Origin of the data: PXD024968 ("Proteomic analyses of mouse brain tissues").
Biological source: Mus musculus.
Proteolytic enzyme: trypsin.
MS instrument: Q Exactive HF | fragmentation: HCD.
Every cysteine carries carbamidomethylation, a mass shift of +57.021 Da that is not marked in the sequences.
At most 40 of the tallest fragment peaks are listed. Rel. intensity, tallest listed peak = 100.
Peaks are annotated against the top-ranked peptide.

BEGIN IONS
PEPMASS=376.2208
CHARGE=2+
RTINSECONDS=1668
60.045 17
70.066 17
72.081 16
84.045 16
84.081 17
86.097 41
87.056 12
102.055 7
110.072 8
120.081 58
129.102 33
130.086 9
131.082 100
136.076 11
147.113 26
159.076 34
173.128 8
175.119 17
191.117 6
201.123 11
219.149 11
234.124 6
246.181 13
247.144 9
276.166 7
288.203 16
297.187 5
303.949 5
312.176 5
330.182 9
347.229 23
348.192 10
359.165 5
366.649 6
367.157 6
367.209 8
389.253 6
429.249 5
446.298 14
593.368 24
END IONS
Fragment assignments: 147.113 (y1 +K), 246.181 (y2 +V), 347.229 (y3 +T), 446.298 (y4 +V), 593.368 (y5 +F), 297.187 (y5^2), 159.076 (b2 +SA), 129.102 (y1-18), 130.086 (y1-17), 60.045 (a1), 131.082 (a2), 173.128 (internal VT-28), 201.123 (internal VT), 219.149 (internal FV-28), 247.144 (internal FV), 330.182 (internal FVT-18), 348.192 (internal FVT), 72.081 (V immonium), 84.081 (K-17 immonium), 120.081 (F immonium)
ID: SAFVTVK
Match confidence: 0.99
Not ruled out: none close
Mods: none
Chemical formula: C35H58N8O10
Share of listed intensity explained: 68%
Backbone bonds with an ion: 5 of 6
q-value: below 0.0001
Protein: Titin (Ttn, A2ASS6)
Location: 25894-25900
Organism: Mus musculus